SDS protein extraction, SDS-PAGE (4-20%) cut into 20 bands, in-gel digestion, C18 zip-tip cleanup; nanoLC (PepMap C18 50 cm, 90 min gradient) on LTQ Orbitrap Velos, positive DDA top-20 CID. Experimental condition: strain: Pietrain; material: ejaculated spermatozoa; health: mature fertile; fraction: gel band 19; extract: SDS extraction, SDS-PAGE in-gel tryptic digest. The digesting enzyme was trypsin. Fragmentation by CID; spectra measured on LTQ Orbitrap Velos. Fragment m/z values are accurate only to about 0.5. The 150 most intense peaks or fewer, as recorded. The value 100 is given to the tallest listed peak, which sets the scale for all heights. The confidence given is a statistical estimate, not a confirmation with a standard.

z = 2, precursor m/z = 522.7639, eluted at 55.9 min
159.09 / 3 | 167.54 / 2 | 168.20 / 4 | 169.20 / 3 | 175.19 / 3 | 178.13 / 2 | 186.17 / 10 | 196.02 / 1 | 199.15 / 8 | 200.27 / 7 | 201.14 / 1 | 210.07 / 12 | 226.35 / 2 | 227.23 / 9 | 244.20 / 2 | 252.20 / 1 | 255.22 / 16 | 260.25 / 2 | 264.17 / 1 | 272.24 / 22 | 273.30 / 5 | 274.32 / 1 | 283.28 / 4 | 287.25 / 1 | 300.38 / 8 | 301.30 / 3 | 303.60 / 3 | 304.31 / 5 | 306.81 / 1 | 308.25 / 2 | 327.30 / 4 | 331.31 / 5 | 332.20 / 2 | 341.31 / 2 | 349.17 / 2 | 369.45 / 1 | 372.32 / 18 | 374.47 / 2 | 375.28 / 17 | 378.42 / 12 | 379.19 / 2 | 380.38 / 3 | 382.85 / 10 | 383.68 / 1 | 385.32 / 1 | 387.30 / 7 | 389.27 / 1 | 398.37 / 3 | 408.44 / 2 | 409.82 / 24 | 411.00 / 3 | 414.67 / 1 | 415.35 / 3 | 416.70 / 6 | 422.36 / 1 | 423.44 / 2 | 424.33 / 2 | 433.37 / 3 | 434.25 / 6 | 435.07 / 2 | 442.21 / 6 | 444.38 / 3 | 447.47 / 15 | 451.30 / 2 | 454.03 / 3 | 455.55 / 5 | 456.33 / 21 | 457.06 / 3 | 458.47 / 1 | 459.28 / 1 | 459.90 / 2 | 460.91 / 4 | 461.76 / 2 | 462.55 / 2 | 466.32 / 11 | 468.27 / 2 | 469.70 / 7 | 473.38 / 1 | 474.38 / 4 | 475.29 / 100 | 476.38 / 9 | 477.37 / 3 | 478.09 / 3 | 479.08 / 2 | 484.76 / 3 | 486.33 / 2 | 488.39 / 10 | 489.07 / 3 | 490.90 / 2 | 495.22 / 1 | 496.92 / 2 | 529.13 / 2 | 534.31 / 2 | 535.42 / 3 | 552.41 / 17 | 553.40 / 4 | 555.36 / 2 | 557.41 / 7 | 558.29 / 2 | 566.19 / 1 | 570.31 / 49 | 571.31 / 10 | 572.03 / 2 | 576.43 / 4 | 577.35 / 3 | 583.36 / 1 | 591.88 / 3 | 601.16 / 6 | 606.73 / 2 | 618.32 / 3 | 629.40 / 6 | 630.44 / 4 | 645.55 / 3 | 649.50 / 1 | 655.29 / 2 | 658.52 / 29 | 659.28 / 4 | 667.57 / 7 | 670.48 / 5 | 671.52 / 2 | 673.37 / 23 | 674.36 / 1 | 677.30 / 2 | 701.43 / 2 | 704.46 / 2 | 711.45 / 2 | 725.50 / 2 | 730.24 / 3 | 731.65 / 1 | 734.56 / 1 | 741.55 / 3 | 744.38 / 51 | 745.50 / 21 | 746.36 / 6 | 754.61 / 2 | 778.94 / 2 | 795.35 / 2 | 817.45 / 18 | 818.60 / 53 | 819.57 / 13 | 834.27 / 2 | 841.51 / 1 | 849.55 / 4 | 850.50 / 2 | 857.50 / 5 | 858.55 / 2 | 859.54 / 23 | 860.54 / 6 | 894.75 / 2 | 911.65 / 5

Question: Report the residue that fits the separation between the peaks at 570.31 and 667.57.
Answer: Observed 97.26, residue mass 97.05, matched to proline (P).

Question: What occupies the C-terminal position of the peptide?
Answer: Aspartate, written D.

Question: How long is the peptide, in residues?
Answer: Its length is 9 residues.

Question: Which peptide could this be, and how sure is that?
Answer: GKWPTPPFD [90%]

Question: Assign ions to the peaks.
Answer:
Imm-W	159.09
b2-H2O	168.20
b2	186.17
b3	372.32
y3	378.42
b7^2	382.85
b8^2	456.33
y4	475.29
y4 isotope	476.38
b5-H2O	552.41
b5	570.31
b5 isotope	571.31
b6	667.57
y6	673.37
y6 isotope	674.36
y7	859.54
y7 isotope	860.54
b8	911.65

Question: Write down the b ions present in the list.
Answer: b2, b3, b5, b6, b7 and b8.

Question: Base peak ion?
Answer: The peak at m/z 475.29 is the ion y4, which here means the last 4 residues (PPFD), charge 1+.

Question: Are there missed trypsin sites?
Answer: The missed-cleavage count is 1, with no cut after K2.

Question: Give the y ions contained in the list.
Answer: y3, y4, y6 and y7.